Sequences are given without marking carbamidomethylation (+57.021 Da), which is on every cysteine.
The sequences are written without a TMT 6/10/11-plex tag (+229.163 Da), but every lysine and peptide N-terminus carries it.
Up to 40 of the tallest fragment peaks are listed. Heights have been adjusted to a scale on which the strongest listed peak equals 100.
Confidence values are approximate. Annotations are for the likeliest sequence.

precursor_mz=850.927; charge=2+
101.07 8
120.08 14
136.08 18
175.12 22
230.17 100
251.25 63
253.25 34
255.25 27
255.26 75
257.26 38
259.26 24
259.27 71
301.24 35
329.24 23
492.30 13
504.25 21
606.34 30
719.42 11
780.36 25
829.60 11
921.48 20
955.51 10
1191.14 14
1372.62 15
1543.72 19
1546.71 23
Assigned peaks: 101.07 (Q immonium) | 120.08 (F immonium) | 136.08 (Y immonium) | 175.12 (y1) | 230.17 (whole tag) | 301.24 (a1) | 329.24 (b1) | 492.30 (b2) | 504.25 (y4) | 606.34 (b3) | 719.42 (b4) | 780.36 (y6) | 921.48 (b6) | 1372.62 (y11)
Candidates: {"VYNISDFESQNR": "very high"}
PTMs: only the fixed ones
Chemical formula: C71[13C]4H114N19[15N]O25
Share of listed intensity explained: 46%
Bond coverage: 7 of 11
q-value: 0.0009
Neutral mass: 1699.839 Da
Residues whose order the peaks leave open: S5-D6, F7-E8, S9-N11

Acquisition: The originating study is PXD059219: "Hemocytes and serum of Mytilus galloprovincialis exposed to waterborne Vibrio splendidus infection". Biological source: Mytilus galloprovincialis. Mediterranean mussels were challenged with waterborne Vibrio splendidus for 24 hours and hemolymph proteomes were compared with unchallenged controls. Hemocytes and serum were analysed separately, each as a TMT 10-plex of 5 control and 5 infected pools, fractionated into 8 high-pH fractions. Sample conditions: run type: fraction series; material: hemocytes; tmt mix: 5 control and 5 Vibrio splendidus infected pools; fraction: high pH fraction 4. The protein sample was treated with trypsin for digestion. Instrument used: LTQ Orbitrap Elite.